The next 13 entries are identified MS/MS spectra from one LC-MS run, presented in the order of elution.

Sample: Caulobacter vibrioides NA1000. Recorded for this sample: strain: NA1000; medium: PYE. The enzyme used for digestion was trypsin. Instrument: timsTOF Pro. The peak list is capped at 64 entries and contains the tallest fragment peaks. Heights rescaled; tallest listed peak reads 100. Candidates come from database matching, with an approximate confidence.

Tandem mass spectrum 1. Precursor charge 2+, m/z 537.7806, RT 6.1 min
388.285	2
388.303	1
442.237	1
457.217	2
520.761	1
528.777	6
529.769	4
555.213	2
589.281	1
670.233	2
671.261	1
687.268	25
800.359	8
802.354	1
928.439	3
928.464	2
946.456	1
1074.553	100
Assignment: RDANDDLKK - 99%
PTMs: none
Calculated monoisotopic mass: 1073.5465 Da
Peak identities: 1074.553 p | 687.268 b6 | 800.359 b7 | 528.777 p-H2O(2+) | 928.439 b8 | 388.285 y3 | 457.217 b4 | 555.213 b5-NH3 | 670.233 b6-NH3

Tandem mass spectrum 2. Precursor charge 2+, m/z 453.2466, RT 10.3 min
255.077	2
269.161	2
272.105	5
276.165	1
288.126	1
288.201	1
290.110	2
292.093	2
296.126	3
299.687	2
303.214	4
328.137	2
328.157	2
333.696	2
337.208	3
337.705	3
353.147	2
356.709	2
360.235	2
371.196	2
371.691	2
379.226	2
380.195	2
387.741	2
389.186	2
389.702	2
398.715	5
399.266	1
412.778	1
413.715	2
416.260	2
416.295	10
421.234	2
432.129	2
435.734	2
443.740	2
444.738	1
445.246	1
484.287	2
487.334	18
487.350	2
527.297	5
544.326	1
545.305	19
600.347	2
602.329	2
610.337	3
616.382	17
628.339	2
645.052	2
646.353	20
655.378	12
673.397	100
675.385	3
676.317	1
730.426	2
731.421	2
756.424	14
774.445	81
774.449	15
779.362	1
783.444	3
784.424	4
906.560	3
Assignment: MTGEALRK - 99%
PTMs: none
Calculated monoisotopic mass: 904.4800 Da
Peak identities: 673.397 y6 | 774.445 y7 | 487.334 y4 | 616.382 y5 | 756.424 y7-H2O | 655.378 y6-H2O | 416.295 y3 | 272.105 b3-H2O | 303.214 y2 | 337.208 y6(2+) | 299.687 y5-H2O(2+) | 380.195 b7(2+) | 444.738 p-NH3(2+) | 399.266 y3-NH3

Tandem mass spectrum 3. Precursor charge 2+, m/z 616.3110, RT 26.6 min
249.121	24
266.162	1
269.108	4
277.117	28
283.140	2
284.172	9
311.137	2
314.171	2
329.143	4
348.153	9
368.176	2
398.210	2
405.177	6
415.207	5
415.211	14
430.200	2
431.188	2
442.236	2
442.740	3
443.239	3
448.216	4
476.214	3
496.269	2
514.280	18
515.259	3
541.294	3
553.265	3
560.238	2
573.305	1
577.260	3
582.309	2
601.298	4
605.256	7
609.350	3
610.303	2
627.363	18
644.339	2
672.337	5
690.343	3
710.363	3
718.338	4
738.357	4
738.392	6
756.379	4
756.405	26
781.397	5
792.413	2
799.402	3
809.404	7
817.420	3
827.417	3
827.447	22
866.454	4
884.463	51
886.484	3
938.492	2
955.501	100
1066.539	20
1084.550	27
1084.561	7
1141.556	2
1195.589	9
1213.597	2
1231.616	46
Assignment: FEAGAEIVMHK - 99%
PTMs: none
Calculated monoisotopic mass: 1230.6067 Da
Peak identities: 955.501 y9 | 884.463 y8 | 1231.616 p | 277.117 b2 | 1084.550 y10 | 756.405 y6 | 249.121 a2 | 827.447 y7 | 1066.539 y10-H2O | 514.280 y4 | 627.363 y5 | 415.211 y3 | 348.153 b3 | 284.172 y2 | 605.256 b6 | 405.177 b4 | 738.392 y6-H2O | 718.338 b7 | 269.108 int. MH | 866.454 y8-H2O | 448.216 a5 | 329.143 int. EAGA | 443.239 y8(2+) M+1 | 476.214 b5 | 817.420 b8 | 690.343 a7 | 799.402 b8-H2O | 442.740 y8(2+) | 577.260 a6 | 496.269 y4-H2O | 368.176 int. VMH | 314.171 int. AEI | 266.162 y2-H2O

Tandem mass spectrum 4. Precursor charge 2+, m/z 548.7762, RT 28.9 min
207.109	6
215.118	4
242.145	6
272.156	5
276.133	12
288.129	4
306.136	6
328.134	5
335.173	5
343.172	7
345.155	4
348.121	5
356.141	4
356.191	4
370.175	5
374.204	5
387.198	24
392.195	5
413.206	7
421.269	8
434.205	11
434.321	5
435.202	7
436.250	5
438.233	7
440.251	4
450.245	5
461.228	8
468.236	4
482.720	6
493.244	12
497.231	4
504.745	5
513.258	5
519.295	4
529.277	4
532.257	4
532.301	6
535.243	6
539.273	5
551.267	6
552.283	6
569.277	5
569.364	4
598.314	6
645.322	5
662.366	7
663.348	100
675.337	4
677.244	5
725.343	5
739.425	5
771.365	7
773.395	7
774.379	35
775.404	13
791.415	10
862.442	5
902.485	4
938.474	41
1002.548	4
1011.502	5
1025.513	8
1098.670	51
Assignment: ASFQLGTNMK - 99%
PTMs: none
Calculated monoisotopic mass: 1095.5383 Da
Peak identities: 663.348 y6 | 938.474 y8 | 774.379 y7-NH3 | 387.198 y7-H2O(2+) | 493.244 y4 | 276.133 int. FQ | 434.205 b4 | 791.415 y7 | 461.228 y8-NH3(2+) | 1025.513 y9 | 773.395 y7-H2O | 504.745 y9-NH3(2+) | 392.195 y3 | 513.258 y9(2+) | 288.129 b3-H2O | 529.277 b5-H2O | 532.257 y5-H2O

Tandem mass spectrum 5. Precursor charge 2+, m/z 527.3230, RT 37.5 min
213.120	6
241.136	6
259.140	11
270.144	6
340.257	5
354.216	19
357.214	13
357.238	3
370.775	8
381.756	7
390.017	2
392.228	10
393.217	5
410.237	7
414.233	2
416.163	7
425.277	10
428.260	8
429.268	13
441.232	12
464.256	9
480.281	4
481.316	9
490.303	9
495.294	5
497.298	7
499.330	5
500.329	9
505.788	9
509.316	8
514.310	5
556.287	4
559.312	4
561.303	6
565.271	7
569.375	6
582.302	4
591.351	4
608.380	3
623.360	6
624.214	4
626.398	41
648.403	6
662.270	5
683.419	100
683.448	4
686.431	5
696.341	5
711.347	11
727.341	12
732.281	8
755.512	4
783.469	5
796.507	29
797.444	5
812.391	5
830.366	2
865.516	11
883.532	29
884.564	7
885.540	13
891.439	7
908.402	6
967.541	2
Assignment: GISLGVVGPVR - 90%
PTMs: none
Calculated monoisotopic mass: 1052.6342 Da
Peak identities: 683.419 b8 | 626.398 b7 | 796.507 y8 | 883.532 y9 | 354.216 y3-NH3 | 357.214 int. SLGV | 865.516 y9-H2O | 490.303 y10-NH3(2+) | 428.260 y4 | 509.316 b6-H2O | 410.237 b5-H2O | 608.380 b7-H2O

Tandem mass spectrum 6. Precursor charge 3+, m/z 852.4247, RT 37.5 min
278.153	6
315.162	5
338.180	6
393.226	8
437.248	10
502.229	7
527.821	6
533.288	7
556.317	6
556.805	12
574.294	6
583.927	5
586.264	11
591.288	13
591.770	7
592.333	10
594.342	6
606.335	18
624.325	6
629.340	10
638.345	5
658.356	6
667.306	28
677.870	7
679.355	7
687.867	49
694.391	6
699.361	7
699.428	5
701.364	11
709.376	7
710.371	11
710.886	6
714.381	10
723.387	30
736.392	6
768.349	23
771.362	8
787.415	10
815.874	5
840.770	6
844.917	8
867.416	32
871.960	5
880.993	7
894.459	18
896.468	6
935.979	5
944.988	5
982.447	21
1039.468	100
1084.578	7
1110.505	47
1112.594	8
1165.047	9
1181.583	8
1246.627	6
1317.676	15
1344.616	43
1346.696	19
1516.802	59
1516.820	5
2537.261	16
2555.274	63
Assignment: VKPGTASTAIEGVYAAGDVTDDVYR - 90%
PTMs: none
Calculated monoisotopic mass: 2554.2551 Da
Peak identities: 1039.468 y9 | 2555.274 p | 1516.802 b16 | 687.867 b14(2+) | 1110.505 y10 | 1344.616 y12 | 867.416 y7 | 723.387 b15(2+) | 667.306 y5 | 768.349 y6 | 982.447 y8 | 606.335 b13(2+) | 894.459 b19(2+) | 556.805 b12(2+) | 437.248 y3 | 714.381 b15-H2O(2+) | 787.415 b17(2+) | 1112.594 b12 | 844.917 b18(2+) | 679.355 b14-NH3(2+) | 338.180 y2 | 935.979 b20-H2O(2+) | 944.988 b20(2+)

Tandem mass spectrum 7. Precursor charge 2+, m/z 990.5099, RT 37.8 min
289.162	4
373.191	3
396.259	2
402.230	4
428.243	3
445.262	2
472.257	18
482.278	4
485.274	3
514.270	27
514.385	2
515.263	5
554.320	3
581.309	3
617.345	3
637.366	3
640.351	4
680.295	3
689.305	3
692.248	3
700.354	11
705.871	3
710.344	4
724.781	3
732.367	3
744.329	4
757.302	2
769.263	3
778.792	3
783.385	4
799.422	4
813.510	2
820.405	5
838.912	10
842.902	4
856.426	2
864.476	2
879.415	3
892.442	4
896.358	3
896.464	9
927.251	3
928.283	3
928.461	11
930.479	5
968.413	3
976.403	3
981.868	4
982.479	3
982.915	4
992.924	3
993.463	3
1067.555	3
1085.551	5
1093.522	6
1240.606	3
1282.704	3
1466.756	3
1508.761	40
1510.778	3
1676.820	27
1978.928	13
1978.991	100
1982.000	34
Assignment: VVAAMPAQQGVEVWPQGGR - 99%
PTMs: none
Calculated monoisotopic mass: 1979.0047 Da
Peak identities: 1508.761 y14 | 514.270 y5 | 472.257 b5 | 700.354 y6 | 928.461 y8 | 896.464 b9 | 820.405 y15(2+) | 640.351 b7 | 289.162 y3 | 799.422 y7 | 373.191 int. VAAM | 581.309 int. PAQQGV | 1466.756 b14

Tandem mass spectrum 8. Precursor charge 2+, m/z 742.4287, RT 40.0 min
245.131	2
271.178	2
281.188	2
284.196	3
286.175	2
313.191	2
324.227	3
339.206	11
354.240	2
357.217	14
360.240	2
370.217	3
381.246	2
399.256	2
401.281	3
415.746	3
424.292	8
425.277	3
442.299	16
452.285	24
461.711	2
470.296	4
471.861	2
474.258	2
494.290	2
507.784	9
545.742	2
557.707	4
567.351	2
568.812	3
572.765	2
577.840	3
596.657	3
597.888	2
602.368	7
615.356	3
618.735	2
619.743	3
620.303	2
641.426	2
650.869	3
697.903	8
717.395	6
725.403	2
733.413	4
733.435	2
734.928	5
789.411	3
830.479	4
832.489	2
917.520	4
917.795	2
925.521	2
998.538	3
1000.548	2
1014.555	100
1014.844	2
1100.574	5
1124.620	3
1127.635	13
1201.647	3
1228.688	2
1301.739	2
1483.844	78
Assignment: ALATLPSLDELRGK - 99%
PTMs: none
Calculated monoisotopic mass: 1482.8406 Da
Peak identities: 1014.555 y9 | 452.285 b5-H2O | 357.217 b4 | 1127.635 y10 | 339.206 b4-H2O | 507.784 y9(2+) | 697.903 y13-H2O(2+) | 602.368 y5 | 717.395 y6 | 470.296 b5 | 830.479 y7 | 917.520 y8 | 733.413 p-H2O(2+) | 415.746 y7(2+) | 1124.620 b11 | 360.240 y3 | 567.351 b6 | 286.175 int. LAT | 1228.688 y11

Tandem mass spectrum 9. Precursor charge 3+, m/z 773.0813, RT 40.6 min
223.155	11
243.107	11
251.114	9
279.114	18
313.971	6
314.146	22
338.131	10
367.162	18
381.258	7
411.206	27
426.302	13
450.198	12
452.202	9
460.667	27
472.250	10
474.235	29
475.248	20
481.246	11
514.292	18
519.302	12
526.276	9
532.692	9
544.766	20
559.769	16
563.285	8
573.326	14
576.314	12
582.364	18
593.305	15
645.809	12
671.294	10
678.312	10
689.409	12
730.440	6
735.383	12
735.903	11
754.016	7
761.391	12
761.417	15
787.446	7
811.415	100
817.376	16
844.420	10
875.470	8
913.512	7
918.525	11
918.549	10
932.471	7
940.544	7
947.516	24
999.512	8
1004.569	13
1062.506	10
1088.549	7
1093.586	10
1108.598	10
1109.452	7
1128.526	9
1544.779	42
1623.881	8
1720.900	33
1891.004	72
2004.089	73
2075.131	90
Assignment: NQAIGIVPLHDDGTVTLVGQNR - 90%
PTMs: none
Calculated monoisotopic mass: 2316.2186 Da
Peak identities: 811.415 y15(2+) | 2075.131 y20 | 2004.089 y19 | 1891.004 y18 | 1720.900 y16 | 474.235 y4 | 314.146 b3 | 243.107 b2 | 1093.586 y21-NH3(2+) | 787.446 y7

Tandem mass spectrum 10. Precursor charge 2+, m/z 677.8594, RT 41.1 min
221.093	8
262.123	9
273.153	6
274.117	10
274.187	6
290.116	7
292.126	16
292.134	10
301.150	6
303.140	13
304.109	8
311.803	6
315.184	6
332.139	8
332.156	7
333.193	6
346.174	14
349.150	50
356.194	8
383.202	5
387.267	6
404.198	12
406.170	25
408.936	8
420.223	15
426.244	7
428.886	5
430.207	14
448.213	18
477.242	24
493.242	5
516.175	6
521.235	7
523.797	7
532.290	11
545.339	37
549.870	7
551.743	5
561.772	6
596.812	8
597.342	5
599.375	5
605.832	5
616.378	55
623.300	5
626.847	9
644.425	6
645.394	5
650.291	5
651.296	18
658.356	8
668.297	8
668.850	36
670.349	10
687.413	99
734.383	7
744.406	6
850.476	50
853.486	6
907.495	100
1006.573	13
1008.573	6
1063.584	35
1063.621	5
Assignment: SGFGVGYAAASLVR - 90%
PTMs: none
Calculated monoisotopic mass: 1353.7041 Da
Peak identities: 907.495 y9 | 687.413 y7 | 616.378 y6 | 850.476 y8 | 349.150 b4 | 545.339 y5 | 668.850 p-H2O(2+) | 1063.584 y11 | 448.213 b5 | 292.126 b3 | 420.223 a5 | 430.207 b5-H2O | 1006.573 y10 | 532.290 y11(2+) | 274.117 b3-H2O | 221.093 int. GY | 668.297 b7 | 274.187 y2 | 301.150 int. AAAS | 387.267 y3 | 650.291 b7-H2O | 605.832 y12(2+)

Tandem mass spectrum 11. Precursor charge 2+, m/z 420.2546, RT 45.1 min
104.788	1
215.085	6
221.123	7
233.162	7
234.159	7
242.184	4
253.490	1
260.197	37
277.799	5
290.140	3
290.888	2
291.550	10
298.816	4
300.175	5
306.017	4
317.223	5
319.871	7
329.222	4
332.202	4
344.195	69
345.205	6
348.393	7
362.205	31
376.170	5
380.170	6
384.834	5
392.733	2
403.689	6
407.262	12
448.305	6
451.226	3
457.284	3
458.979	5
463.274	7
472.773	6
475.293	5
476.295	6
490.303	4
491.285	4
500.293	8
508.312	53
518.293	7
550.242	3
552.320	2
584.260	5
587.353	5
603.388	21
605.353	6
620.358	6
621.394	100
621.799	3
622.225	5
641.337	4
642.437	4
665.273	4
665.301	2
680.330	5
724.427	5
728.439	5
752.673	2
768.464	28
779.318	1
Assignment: AFLTFLK - 99%
PTMs: none
Calculated monoisotopic mass: 838.4953 Da
Peak identities: 621.394 y5 | 344.195 int. FLT-H2O | 508.312 y4 | 260.197 y2 | 362.205 int. FLT | 768.464 y6 | 603.388 y5-H2O | 407.262 y3 | 475.293 int. LTFL | 242.184 y2-H2O | 490.303 y4-H2O | 491.285 y4-NH3

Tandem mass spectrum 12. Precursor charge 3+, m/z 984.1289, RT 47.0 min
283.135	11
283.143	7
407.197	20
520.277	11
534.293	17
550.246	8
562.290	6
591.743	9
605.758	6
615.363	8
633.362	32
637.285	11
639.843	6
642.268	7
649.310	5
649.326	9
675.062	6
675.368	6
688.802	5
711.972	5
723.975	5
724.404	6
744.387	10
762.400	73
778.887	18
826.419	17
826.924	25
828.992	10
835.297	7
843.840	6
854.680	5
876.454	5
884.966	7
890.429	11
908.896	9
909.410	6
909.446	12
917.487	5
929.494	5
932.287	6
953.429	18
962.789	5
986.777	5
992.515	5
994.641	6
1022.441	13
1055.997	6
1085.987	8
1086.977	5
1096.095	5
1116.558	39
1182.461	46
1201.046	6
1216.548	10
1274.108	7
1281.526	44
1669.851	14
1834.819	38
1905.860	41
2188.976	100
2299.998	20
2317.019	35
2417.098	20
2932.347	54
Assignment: VLSSFVEPGEAPGQGTIVC[Carbamidomethyl]DEEEIMEK - 90%
PTMs: carbamidomethylation on C19
Calculated monoisotopic mass: 2949.3624 Da
Peak identities: 2188.976 y20 | 762.400 b7 | 1182.461 y9 | 1281.526 y10 | 1905.860 y17 | 1116.558 b11 | 1834.819 y16 | 633.362 b6 | 2417.098 y22 | 407.197 y3 | 2299.998 y21-H2O | 953.429 y17(2+) | 534.293 b5 | 1669.851 b17 | 1022.441 y8 | 520.277 y4 | 744.387 b7-H2O | 908.896 y16-H2O(2+) | 591.743 y9(2+) | 649.326 y5 | 1085.987 y20-H2O(2+) | 283.143 int. PGQ | 909.410 y16-NH3(2+) | 688.802 y11-H2O(2+)

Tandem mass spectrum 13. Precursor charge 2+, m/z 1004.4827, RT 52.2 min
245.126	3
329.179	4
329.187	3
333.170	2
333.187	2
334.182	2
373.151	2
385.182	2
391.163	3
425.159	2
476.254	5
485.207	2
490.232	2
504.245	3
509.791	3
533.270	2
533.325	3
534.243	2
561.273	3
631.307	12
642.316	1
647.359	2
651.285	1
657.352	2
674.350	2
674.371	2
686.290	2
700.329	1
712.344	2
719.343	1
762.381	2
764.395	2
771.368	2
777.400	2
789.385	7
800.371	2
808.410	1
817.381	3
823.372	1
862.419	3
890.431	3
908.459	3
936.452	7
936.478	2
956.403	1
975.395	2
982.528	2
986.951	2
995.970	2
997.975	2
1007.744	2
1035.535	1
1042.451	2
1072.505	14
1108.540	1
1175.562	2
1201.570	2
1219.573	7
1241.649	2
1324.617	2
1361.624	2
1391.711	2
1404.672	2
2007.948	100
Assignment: IGDAFGLDFPASWPSNDAK - 90%
PTMs: none
Calculated monoisotopic mass: 2006.9374 Da
Peak identities: 2007.948 p | 1072.505 y10 | 631.307 y6 | 789.385 b8 | 1219.573 y11 | 936.452 b9 | 476.254 a5 | 561.273 b6 | 817.381 y7 | 391.163 int. GDAF | 504.245 b5 | 771.368 b8-H2O | 800.371 y7-NH3 | 995.970 p-NH3(2+) | 674.350 b7 | 534.243 y5 | 1201.570 y11-H2O | 533.270 a6